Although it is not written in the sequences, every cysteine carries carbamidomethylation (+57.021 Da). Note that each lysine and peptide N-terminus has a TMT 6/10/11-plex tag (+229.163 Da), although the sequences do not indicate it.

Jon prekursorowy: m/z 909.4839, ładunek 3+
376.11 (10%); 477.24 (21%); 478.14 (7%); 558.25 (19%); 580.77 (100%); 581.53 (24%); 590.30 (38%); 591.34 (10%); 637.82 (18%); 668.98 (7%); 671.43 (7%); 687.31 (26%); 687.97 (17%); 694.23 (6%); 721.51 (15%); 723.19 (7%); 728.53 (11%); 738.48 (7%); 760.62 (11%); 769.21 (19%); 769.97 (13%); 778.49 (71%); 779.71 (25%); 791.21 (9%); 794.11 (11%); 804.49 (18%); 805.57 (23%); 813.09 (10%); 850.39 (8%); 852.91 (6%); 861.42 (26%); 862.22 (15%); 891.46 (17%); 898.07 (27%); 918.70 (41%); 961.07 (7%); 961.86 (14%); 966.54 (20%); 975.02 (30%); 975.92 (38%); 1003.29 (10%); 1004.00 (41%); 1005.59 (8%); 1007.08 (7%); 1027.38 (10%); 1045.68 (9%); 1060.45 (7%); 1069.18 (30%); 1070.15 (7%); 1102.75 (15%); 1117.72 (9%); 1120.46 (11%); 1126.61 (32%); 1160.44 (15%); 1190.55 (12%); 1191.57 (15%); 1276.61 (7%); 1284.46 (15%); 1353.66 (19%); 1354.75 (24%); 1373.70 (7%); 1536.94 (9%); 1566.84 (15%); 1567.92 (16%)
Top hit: GRDICTLDNVYANNLGMLTK
Estimated probability: 99%
Chemical formula: C111[13C]8H198N30[15N]2O36S2
Bond coverage: 15 of 19
Protein's organism: Saccharomyces cerevisiae
Precursor neutral mass: 2725.430 Da
Marked peaks: 376.11 -> y1, 477.24 -> y2, 478.14 -> y2 isotope, 558.25 -> b3, 580.77 -> b8++, 590.30 -> y3, 591.34 -> y3 isotope, 637.82 -> b9++, 671.43 -> b4, 687.31 -> b10++, 721.51 -> y4, 769.21 -> b11++, 778.49 -> y5, 804.49 -> b12++, 861.42 -> b13++, 891.46 -> y6, 898.07 -> y14++, 918.70 -> b14++, 975.02 -> b15++, 1004.00 -> b16++, 1005.59 -> y7, 1069.18 -> b17++, 1160.44 -> b8, 1190.55 -> y9, 1353.66 -> y10, 1373.70 -> b10, 1566.84 -> y12, 1567.92 -> y12 isotope

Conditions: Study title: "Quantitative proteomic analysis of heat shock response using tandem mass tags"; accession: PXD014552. Species of origin: Saccharomyces cerevisiae. Sample details: run type: fraction series; method: TMT 2-plex, multinotch SPS-MS3, Orbitrap Fusion; fraction: super-fraction 8. Fragment masses are of low resolution, good to about 0.5 m/z.